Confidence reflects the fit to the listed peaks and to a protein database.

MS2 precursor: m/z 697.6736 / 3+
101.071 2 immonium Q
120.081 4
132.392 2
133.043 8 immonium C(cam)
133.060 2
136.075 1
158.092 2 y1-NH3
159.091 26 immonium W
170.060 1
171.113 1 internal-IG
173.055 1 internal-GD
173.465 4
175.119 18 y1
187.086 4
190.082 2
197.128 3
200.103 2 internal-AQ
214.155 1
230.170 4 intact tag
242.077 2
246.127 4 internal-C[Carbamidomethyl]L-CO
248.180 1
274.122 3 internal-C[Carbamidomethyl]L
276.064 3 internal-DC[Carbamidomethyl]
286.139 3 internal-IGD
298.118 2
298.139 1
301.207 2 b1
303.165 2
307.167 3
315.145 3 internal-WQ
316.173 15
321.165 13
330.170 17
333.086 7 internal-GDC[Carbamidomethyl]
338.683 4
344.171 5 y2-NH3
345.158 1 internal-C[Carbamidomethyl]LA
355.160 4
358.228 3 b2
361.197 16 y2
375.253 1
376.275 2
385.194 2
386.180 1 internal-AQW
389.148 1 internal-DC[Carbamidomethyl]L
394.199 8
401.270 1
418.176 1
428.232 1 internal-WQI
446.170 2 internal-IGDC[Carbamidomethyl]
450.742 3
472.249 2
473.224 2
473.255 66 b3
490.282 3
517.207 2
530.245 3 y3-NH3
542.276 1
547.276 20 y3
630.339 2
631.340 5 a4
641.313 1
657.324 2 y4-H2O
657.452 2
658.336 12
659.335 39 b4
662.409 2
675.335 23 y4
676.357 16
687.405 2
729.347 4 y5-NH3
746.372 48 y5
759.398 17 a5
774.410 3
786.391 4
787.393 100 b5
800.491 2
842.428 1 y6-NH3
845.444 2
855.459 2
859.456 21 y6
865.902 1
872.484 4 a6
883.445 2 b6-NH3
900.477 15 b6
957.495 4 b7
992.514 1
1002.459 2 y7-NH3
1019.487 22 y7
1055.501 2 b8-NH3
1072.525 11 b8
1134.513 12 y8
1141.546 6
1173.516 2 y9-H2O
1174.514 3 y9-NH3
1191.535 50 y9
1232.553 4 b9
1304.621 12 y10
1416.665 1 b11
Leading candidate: [TMT6plex]-AGDWQIGDC[Carbamidomethyl]LAQWWR - 99%
Formula: C92[13C]4H136N25[15N]O25S | Calculated mass: 2089.9995 Da | Mass error: -0.3 ppm | Matched intensity: 78% | Protein match: Cleavage and polyadenylation specificity factor subunit 5 (CTHT_0025930, G0S693) | Protein positions: 133-147 | Taxon: Chaetomium thermophilum | Residues whose order the peaks leave open: none

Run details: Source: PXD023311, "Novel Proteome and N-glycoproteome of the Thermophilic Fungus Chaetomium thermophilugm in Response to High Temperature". Sample organism: Thermochaetoides thermophila. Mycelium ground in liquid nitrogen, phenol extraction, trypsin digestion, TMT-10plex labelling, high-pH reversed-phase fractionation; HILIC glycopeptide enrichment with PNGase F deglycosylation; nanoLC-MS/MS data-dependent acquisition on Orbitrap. Experimental condition: strain: CGMCC 3.17990; material: mycelium; medium: CCM medium; time: 3 days growth; temperature: 30, 50 and 55 °C mixed in one TMT set; fraction: 16. Enzymatic digestion was performed using trypsin. The fragmentation method was HCD, and the measurements were made on Q Exactive Plus.